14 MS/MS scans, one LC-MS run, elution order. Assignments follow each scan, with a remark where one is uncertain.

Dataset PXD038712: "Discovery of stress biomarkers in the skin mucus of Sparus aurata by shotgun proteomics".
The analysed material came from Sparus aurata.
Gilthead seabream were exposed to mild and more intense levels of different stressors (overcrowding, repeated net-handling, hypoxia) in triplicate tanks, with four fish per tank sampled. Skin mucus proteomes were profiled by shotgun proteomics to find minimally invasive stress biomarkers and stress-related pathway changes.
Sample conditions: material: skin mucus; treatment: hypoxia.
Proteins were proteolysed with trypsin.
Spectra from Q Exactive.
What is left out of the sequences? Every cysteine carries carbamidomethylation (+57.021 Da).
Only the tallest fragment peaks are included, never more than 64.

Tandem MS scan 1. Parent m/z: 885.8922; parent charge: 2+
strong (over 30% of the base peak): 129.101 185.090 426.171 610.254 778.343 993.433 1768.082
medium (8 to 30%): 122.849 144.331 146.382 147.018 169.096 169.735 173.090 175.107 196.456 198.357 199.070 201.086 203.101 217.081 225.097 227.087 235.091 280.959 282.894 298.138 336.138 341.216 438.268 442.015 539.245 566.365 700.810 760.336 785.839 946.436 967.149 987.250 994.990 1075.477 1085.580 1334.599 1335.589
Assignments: y2-H2O (217.081), b2 (225.097), y2 (235.091), internal PAE (298.138), y3 (336.138), b4 (426.171), b6 (610.254), b8-H2O (760.336), b8 (778.343), b10 (946.436), y10 (993.433), b11 (1075.477), b14 (1334.599)
What it could be:
* HSSNPSPAPAETGTTTTD: almost certain, 99%
Elemental formula: C71H111N21O32
Cleavages seen: 9 of 17
Observed mass: 1769.770 Da

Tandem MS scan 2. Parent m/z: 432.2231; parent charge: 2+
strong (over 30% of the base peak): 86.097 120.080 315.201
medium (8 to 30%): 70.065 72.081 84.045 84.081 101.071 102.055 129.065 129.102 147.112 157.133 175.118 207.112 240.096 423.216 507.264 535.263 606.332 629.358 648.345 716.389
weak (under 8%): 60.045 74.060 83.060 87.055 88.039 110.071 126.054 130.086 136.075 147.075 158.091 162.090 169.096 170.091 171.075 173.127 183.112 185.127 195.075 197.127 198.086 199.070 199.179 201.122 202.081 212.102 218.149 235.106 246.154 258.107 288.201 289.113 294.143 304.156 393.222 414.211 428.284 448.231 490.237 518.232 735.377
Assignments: imm(S) (60.045), imm(Q-NH3) (84.045), imm(L/I) (86.097), a1 (101.071), y1-NH3 (158.091), y1 (175.118), b2-H2O (198.086), b2-NH3 (199.070), y2 (288.201), p-H2O 2+ (423.216), y3 (448.231), y4-NH3 (518.232), y4 (535.263), y5 (648.345), y6 (735.377)
What it could be:
* QSLSCLR: almost certain, 98%
Elemental formula: C34H62N12O12S
Cleavages seen: 6 of 6
Observed mass: 862.432 Da

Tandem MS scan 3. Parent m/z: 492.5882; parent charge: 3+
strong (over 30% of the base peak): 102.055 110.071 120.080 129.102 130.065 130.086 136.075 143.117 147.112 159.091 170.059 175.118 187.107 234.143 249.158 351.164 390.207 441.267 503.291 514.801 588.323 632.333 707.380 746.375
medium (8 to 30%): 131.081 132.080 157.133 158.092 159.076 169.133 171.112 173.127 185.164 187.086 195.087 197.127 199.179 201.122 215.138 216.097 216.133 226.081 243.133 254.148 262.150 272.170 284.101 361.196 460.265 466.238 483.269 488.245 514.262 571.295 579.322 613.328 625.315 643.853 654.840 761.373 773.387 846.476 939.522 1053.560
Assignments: imm(E) (102.055), a2 (131.081), y1-NH3 (158.092), b2 (159.076), y1 (175.118), b3-H2O (254.148), y2 (262.150), y3 (390.207), y4 (503.291), y5 (632.333), y6 (746.375)
What it could be:
* ASLESQLNEIQSR at M+1: almost certain, 99%
Elemental formula: C60H103N19O24
Cleavages seen: 7 of 12
Observed mass: 1474.743 Da (M+1 peak)

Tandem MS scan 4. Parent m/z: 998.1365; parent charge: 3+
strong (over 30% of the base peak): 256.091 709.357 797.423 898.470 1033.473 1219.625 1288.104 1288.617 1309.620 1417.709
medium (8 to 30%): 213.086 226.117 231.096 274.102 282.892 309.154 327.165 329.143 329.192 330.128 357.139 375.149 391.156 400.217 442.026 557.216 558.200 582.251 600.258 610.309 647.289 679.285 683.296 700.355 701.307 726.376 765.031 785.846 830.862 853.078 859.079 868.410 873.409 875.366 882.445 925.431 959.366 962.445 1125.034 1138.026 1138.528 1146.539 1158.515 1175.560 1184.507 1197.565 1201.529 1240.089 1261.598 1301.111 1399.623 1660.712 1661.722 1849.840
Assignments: internal DP (213.086), internal PGA (226.117), internal ET (231.096), b3-H2O (256.091), b3 (274.102), internal TPGA (327.165), y3 (329.192), b4-H2O (357.139), b4 (375.149), b7-H2O (582.251), b7 (600.258), y13 2+ (610.309), b8-H2O (683.296), y15-H2O 2+ (700.355), b8 (701.307), y15 2+ (709.357), y9 (797.423), y10 (898.470), y18 2+ (925.431), y22 2+ (1146.539), y26-NH3 2+ (1301.111), y26 2+ (1309.620), y15 (1417.709), y18 (1849.840)
What it could be:
* GSETPGATPSTR[+0.9840]MWDPTPSHTPAGAATPGR: about even, 40%
Observed mass: 2991.388 Da

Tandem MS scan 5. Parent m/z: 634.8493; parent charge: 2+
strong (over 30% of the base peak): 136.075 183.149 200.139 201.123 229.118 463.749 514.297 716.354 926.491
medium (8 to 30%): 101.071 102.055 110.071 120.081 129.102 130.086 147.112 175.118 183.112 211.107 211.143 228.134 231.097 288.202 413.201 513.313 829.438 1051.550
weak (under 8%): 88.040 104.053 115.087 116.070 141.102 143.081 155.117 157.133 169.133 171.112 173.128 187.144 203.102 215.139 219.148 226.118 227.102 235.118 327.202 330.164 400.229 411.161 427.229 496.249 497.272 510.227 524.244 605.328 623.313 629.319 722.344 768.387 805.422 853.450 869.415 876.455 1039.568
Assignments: imm(D) (88.040), a1 (102.055), y1 (175.118), internal IP-CO (183.149), a2 (201.123), b2-H2O (211.107), internal IP (211.143), internal PE (227.102), b2 (229.118), y2 (288.202), internal PISD (413.201), y8 2+ (463.749), y4-NH3 (497.272), y4 (514.297), y5 (629.319), y6 (716.354), y7 (829.438), y8 (926.491), y9 (1039.568)
What it could be:
* EVIPISDPELR at M+1: almost certain, 99%
Elemental formula: C56H94N14O19
Cleavages seen: 8 of 10
Observed mass: 1267.684 Da (M+1 peak)

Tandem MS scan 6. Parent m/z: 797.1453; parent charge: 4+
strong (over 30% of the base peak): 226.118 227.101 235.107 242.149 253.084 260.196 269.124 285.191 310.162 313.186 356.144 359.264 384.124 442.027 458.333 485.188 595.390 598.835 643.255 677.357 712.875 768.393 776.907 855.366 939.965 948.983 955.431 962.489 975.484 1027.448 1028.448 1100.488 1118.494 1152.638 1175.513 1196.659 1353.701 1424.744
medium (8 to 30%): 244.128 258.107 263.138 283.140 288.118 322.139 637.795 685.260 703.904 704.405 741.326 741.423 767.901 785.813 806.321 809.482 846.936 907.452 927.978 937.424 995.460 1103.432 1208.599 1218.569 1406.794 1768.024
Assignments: internal PE (227.101), internal AY (235.107), b3 (242.149), internal AGE (258.107), y2 (260.196), internal YV (263.138), a4 (285.191), internal ESA (288.118), b4 (313.186), internal SAY (322.139), internal PEE (356.144), y3 (359.264), y4 (458.333), internal PEEE (485.188), y5 (595.390), internal PEEESA (643.255), y12 2+ (677.357), y13 2+ (712.875), y14-H2O 2+ (768.393), y7 (809.482), y15-NH3 2+ (846.936), b10-H2O (937.424), y17-NH3 2+ (939.965), b10 (955.431), y18-NH3 2+ (975.484), b11-H2O (1100.488), b11 (1118.494), y10 (1152.638), y12 (1353.701), y13 (1424.744)
What it could be:
* LGAAPEEESAYVAGERQ[+0.9840]ASNSQQDVHVVLK at M+2: about even, 55%
* LGAAPEEESAYVAGERQASNSQQDVHVVLK at M+3: less likely, 35%
The extra dalton could be deamidation or an isotope peak.
Observed mass: 3184.552 Da (M+2 peak)

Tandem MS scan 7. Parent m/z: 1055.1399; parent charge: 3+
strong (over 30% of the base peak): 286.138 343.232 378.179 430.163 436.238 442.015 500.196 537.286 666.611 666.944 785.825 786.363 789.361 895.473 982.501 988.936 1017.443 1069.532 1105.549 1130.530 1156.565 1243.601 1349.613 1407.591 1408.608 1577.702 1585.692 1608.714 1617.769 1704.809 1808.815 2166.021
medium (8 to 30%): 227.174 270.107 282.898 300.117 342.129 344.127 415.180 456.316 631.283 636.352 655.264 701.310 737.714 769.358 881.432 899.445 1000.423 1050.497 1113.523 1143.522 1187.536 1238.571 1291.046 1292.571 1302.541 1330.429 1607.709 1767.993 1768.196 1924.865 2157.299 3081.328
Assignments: internal GPD (270.107), y3 (343.232), internal PMD (344.127), y4 (456.316), b7 (701.310), y14 2+ (789.361), b11-NH3 (1000.423), b11 (1017.443), y10 (1105.549), b12 (1130.530), y22-H2O 2+ (1143.522), b13 (1187.536), y12 (1349.613), y14 (1577.702), b17 (1585.692)
What it could be:
* KVDGDGEGTSAIGPDGEPMDESSQMSELPVK at M+1: highly likely, 90%
Elemental formula: C129H208N34O54S2
Cleavages seen: 9 of 30
Observed mass: 3162.398 Da (M+1 peak)

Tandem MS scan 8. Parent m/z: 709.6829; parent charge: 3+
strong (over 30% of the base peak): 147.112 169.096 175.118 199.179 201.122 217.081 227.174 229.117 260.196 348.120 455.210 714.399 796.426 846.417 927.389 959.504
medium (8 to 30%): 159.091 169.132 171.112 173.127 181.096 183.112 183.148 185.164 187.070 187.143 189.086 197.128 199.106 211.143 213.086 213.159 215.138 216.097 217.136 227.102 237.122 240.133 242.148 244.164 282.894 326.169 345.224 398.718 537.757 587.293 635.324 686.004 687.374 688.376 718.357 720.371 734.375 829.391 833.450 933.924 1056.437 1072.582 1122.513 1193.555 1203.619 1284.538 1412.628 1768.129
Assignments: y1 (147.112), imm(W) (159.091), b2 (169.096), y2 (260.196), internal PLED (455.210), y6 (714.399), b8 (927.389), b16 2+ (933.924), b9 (1056.437), b11 (1284.538), b12 (1412.628)
What it could be:
* APEGRDWDEVEKPLEDLK at M+1: more likely than not, 80%
Observed mass: 2126.027 Da (M+1 peak)

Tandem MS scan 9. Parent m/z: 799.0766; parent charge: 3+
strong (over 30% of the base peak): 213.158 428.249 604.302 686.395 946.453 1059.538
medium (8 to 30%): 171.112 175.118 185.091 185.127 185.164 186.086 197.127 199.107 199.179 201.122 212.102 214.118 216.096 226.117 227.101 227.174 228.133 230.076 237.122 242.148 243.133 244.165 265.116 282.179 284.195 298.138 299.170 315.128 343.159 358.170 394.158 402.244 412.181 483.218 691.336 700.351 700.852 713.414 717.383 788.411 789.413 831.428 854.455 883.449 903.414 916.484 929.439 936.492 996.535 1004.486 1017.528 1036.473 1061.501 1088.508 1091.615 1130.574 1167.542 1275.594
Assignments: y1 (175.118), a2 (185.164), b2 (213.158), b3 (284.195), internal PEA (298.138), internal AIN (299.170), internal EAN (315.128), internal NVE (343.159), y3 (402.244), internal PEAN (412.181), internal PEANA (483.218), y5 (604.302), y6 (717.383), y7 (831.428), b8 (854.455), y8 (946.453), y9 (1059.538), y10 (1130.574)
What it could be:
* VIAINVEDPEANALN[+0.9840]NISDVQR: highly likely, 95%
Elemental formula: C101H167N29O38
Cleavages seen: 11 of 21
Observed mass: 2394.208 Da

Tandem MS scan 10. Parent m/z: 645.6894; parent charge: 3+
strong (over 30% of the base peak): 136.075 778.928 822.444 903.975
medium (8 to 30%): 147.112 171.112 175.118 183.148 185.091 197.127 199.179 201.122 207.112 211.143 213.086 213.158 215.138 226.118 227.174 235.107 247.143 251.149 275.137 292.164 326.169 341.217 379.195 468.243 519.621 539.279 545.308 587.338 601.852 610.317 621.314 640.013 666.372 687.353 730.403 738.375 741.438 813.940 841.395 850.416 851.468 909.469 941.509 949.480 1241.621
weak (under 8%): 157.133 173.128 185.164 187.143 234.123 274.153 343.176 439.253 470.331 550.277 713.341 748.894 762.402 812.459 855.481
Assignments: imm(Y) (136.075), internal TV-CO (173.128), y1 (175.118), internal SP (185.091), internal TV (201.122), internal PQ (226.118), b2-H2O (274.153), b2-NH3 (275.137), b2 (292.164), b3 (379.195), internal PQEI (468.243), y14 3+ (519.621), internal PQEIA (539.279), y10 2+ (545.308), y11 2+ (601.852), p-NH3 3+ (640.013), y12 2+ (666.372), y13 2+ (730.403), y14 2+ (778.928), y15 2+ (822.444), y16 2+ (903.975)
What it could be:
* KYSPQEIAMATVTALRR: highly likely, 90%
Elemental formula: C84H143N25O25S
Cleavages seen: 8 of 16
Observed mass: 1934.046 Da

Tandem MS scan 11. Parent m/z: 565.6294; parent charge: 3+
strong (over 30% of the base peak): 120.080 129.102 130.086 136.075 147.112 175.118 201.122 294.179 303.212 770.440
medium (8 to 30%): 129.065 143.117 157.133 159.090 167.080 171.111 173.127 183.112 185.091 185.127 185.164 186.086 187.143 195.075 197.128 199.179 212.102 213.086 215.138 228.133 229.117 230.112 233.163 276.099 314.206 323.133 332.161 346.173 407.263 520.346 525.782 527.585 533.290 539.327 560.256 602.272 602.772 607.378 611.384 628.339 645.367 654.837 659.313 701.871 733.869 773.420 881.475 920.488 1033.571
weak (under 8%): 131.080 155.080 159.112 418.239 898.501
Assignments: imm(F) (120.080), y1 (175.118), b3 (228.133), y2 (303.212), y3 (418.239), y5-NH3 (628.339), y5 (645.367), y10 2+ (654.837), y12-CH4SO 2+ (701.871), y12 2+ (733.869), y6 (773.420), y7 (920.488), y8 (1033.571)
What it could be:
* GGLSAM[+15.9949]QLFQNLDKR at M+1: almost certain, 99%
Elemental formula: C72H120N22O23S
Cleavages seen: 9 of 14
Observed mass: 1693.866 Da (M+1 peak)

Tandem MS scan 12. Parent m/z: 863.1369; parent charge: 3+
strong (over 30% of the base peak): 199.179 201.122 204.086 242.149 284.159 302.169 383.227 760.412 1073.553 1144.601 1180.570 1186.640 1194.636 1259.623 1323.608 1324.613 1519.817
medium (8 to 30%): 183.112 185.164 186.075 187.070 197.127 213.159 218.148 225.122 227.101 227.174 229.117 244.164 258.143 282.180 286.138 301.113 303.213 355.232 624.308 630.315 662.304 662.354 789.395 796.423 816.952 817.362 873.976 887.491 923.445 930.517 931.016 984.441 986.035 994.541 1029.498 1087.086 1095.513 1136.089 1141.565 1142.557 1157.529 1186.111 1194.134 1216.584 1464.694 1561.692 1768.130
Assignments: b2-H2O (183.112), b2 (201.122), b3-H2O (282.180), internal GEV (286.138), internal N[+0.9840]GQ (301.113), y12 2+ (662.354), y14 2+ (760.412), y22 3+ (796.423), y15 2+ (816.952), y16 2+ (873.976), y8 (887.491), y17 2+ (930.517), y17 2+ isotope (931.016), y18-NH3 2+ (986.035), y18 2+ (994.541), y10 (1073.553), y20 2+ (1087.086), y21-NH3 2+ (1136.089), y21 2+ (1144.601), y11 (1186.640), y22 2+ (1194.134), y22 2+ isotope (1194.636), y14 (1519.817)
What it could be:
* VTVN[+0.9840]GQQLNLPVHLGEGEVSVIQR: highly likely, 90%
Elemental formula: C112H187N33O37
Cleavages seen: 12 of 23
Observed mass: 2586.389 Da

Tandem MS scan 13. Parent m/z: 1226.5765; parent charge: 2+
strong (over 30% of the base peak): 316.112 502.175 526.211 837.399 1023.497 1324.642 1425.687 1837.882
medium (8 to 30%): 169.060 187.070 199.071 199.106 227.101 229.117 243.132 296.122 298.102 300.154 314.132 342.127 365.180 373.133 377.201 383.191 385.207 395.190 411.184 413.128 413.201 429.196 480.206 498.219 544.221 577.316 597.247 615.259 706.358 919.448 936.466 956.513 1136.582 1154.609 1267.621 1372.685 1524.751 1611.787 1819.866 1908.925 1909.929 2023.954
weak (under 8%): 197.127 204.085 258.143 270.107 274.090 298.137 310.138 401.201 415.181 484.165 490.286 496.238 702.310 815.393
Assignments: b2-H2O (169.060), b2 (187.070), internal PE-CO (199.106), internal PE (227.101), internal ID (229.117), internal EI (243.132), y2-H2O (258.143), internal PES-H2O (296.122), b3-H2O (298.102), internal APE (298.137), internal GEI (300.154), internal PES (314.132), b3 (316.112), y3 (377.201), a4 (401.201), b4-H2O (411.184), internal PESV (413.201), internal GEID (415.181), b4 (429.196), y4 (490.286), b5-H2O (526.211), b5 (544.221), y5 (577.316), b6-H2O (597.247), b6 (615.259), y6 (706.358), y7 (837.399), y17 2+ (919.448), y8 (936.466), y9 (1023.497), y10 (1136.582), y11 (1267.621), y12 (1324.642), y13 (1425.687), y14 (1524.751), y15 (1611.787), y17-H2O (1819.866), y17 (1837.882), y18 (1908.925), y18 isotope (1909.929), y19 (2023.954)
What it could be:
* EGEIDAPESVTGMLSVMESLTEK: almost certain, 99%
Elemental formula: C102H170N24O41S2
Cleavages seen: 18 of 22
Observed mass: 2451.138 Da

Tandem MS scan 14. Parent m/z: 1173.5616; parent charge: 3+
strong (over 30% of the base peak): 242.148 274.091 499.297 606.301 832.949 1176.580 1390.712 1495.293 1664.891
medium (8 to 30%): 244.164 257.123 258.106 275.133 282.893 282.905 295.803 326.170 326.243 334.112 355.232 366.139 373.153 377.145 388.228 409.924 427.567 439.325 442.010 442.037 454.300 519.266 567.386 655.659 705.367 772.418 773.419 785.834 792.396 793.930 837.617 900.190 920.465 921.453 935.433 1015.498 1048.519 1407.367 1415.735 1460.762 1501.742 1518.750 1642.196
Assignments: y3 (388.228), y4 (519.266), y5 (606.301), y6 (705.367), y7 (792.396), y8 (920.465), y9 (1048.519), y10 (1176.580), y12 (1390.712), y13-NH3 (1501.742), y13 (1518.750)
What it could be:
* MEGMLSGFQSDLSSISSEIQTLQQQSVSMNVR at M+1: highly likely, 90%
Elemental formula: C145H241N41O54S3
Cleavages seen: 10 of 31
Observed mass: 3517.663 Da (M+1 peak)